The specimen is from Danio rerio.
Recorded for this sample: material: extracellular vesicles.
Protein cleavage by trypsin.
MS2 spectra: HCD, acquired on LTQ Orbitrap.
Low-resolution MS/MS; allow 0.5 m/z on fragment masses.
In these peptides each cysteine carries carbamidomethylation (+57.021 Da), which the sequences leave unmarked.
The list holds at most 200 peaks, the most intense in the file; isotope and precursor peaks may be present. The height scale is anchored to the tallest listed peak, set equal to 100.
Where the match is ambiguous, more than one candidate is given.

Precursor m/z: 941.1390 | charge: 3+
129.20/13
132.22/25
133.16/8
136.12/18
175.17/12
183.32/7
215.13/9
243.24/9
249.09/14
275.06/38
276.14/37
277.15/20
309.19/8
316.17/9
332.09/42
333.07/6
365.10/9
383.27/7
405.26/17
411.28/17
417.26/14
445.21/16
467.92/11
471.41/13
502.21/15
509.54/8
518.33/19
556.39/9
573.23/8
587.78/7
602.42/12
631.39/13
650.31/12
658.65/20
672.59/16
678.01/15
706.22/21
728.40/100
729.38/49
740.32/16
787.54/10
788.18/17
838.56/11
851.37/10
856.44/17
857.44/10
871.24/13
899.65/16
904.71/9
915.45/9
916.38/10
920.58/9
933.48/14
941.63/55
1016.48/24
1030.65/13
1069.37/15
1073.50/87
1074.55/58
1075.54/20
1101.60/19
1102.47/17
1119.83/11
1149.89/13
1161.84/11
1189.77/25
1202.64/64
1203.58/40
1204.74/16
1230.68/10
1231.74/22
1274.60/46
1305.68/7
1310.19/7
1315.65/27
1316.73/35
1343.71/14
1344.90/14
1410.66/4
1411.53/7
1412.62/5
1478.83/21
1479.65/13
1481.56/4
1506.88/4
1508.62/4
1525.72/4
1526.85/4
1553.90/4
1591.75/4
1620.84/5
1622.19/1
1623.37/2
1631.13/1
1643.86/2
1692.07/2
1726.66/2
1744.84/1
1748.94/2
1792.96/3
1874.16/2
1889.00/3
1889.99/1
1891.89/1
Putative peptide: NCGIGAMTKPTVIYLEGCQPILETR 99%
Modifications: only the fixed ones
Mass error: -0.7 ppm
Explained intensity: 56%
Bond coverage: 19 of 24
Source protein: Tetraspanin (cd63, Q6P2T9)
Position in protein: 173-197
Species: Danio rerio
Measured neutral mass: 2820.395 Da
Peaks accounted for: 175.17 (y1), 276.14 (y2), 405.26 (y3), 518.33 (y4), 631.39 (y5), 316.17 (y5²⁺), 728.40 (y6), 856.44 (y7), 1016.48 (y8), 1073.50 (y9), 1202.64 (y10), 1315.65 (y11), 1478.83 (y12), 740.32 (y12²⁺), 1591.75 (y13), 1889.00 (y16), 1274.60 (y23²⁺), 275.06 (b2), 332.09 (b3), 445.21 (b4), 502.21 (b5), 573.23 (b6), 933.48 (b9), 1230.68 (b12), 1343.71 (b13), 672.59 (b13²⁺), 1506.88 (b14), 1748.94 (b16), 915.45 (b9-H2O), 916.38 (b9-NH3), 136.12 (imm Y), 729.38 (y6 13C), 857.44 (y7 13C), 1074.55 (y9 13C), 1203.58 (y10 13C), 1344.90 (b13 13C), 1479.65 (y12 13C), 1889.99 (y16 13C)